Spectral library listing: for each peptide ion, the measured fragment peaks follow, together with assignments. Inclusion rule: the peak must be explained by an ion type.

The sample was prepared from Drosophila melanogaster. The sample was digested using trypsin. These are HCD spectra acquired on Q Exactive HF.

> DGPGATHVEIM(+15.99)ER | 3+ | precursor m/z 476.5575
579.783(999) (y(10)^2)
693.326(760) (y(5))
419.208(547) (y(11)^3)
792.390(507) (y(6))
629.328(500) (y(5)-64)
547.783(425) (y(10)-64^2)
465.232(391) (y(7)^2)
564.283(336) (y(4))
110.072(333) (imm(H))
628.310(323) (y(11)^2)
515.754(312) (y(8)^2)
464.226(285) (internal-PGATH)
145.062(282) (a(2))
500.285(183) (y(4)-64)
173.057(166) (b(2))
175.119(163) (y(1))
Match confidence: almost certain, 99%

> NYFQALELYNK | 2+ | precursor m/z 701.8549
250.119(999) (a(2))
850.470(420) (y(7))
278.114(394) (b(2))
1125.591(377) (y(9))
136.076(359) (imm(Y))
120.081(358) (imm(F))
425.181(272) (b(3))
779.431(258) (y(6))
424.221(245) (y(3))
261.157(194) (y(2))
978.523(187) (y(8))
961.507(182) (y(8)-17)
537.308(173) (y(4))
666.348(133) (y(5))
129.103(107) (y(1)-18)
147.112(104) (y(1))
276.134(103) (internal-FQ)
407.169(69) (b(3)-18)
244.131(66) (y(2)-17)
130.087(53) (y(1)-17)
Match confidence: almost certain, 99%